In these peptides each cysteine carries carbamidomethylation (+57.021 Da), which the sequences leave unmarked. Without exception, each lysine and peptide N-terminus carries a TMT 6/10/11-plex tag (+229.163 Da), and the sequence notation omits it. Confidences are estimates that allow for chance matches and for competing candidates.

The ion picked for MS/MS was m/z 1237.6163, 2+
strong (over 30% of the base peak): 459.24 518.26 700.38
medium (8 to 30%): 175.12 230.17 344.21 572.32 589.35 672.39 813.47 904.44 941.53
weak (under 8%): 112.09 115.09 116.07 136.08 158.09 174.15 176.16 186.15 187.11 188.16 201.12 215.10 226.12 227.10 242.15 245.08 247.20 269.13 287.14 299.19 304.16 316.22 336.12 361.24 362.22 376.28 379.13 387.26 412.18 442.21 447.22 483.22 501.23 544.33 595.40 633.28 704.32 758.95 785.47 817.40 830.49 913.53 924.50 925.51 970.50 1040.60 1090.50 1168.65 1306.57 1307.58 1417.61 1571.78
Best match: NDLQLQVQSEADSLADAE(me)ER
Match confidence: 90%
PTMs: methylation on E18
Calculated mass: 2473.2135 Da
Mass error: +1.8 ppm
Explained intensity: 83%
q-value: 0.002
Precursor neutral mass: 2473.218 Da
Annotated peaks: 175.12 -> y1 +R | 304.16 -> y2 +E | 447.22 -> y3 +E(me) | 518.26 -> y4 +A | 633.28 -> y5 +D | 704.32 -> y6 +A | 817.40 -> y7 +L | 904.44 -> y8 +S | 1090.50 -> y10 +AD | 1306.57 -> y12 +SE | 344.21 -> b1 +N | 459.24 -> b2 +D | 572.32 -> b3 +L | 700.38 -> b4 +Q | 813.47 -> b5 +L | 941.53 -> b6 +Q | 1040.60 -> b7 +V | 1168.65 -> b8 +Q | 158.09 -> y1-NH3 | 287.14 -> y2-NH3 | 501.23 -> y4-NH3 | 1417.61 -> y13-NH3 | 442.21 -> b2-NH3 | 924.50 -> b6-NH3 | 316.22 -> a1 | 544.33 -> a3 | 672.39 -> a4 | 785.47 -> a5 | 913.53 -> a6 | 187.11 -> int(AE(me)-CO) | 201.12 -> int(SL) | 215.10 -> int(AE(me)) | 242.15 -> int(LQ) | 112.09 -> imm R-NH3 | 230.17 -> cleaved tag | 925.51 -> b6-NH3 iso1 | 1307.58 -> y12 iso1

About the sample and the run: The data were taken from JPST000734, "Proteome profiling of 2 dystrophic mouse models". The origin of the sample is Mus musculus. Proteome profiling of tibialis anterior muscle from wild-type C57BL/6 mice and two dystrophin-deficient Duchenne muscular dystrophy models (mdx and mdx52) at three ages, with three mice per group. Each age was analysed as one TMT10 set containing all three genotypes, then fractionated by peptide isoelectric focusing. The sample: strain: C57BL/6 background; material: tibialis anterior muscle; health: mixed: healthy and Duchenne muscular dystrophy models; time: 80 weeks of age; multiplexed genotypes: wild type, mdx, mdx52 (3 mice each); fraction: IEF fraction 02. The peptides result from digestion with trypsin. Instrument = Q Exactive; fragmentation = HCD.